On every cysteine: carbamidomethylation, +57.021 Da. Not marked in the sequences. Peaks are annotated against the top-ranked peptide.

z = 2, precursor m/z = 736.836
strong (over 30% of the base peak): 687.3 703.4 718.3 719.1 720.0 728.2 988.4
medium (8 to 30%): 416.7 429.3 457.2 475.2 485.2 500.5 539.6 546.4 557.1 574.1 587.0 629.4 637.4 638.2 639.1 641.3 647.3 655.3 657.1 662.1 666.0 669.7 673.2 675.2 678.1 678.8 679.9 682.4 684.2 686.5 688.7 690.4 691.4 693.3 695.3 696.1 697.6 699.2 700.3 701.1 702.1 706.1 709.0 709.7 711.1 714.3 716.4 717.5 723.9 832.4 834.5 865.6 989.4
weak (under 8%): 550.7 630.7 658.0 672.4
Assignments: 457.2 is a5, 485.2 is b5, 672.4 is y8-H2O, 690.4 is y8, 691.4 is y8+i, 696.1 is b7, 728.2 is parent-H2O^2, 988.4 is y11, 989.4 is y11+i
Ranking:
1. AANNNPNSGGGGGVMR | 90%
Monoisotopic mass: 1471.6586 Da; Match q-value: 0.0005; Measured neutral mass: 1471.657 Da

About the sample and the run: Protein digestion was performed with trypsin. The fragments were produced by CID. Fragment masses are of low resolution, good to about 0.5 m/z.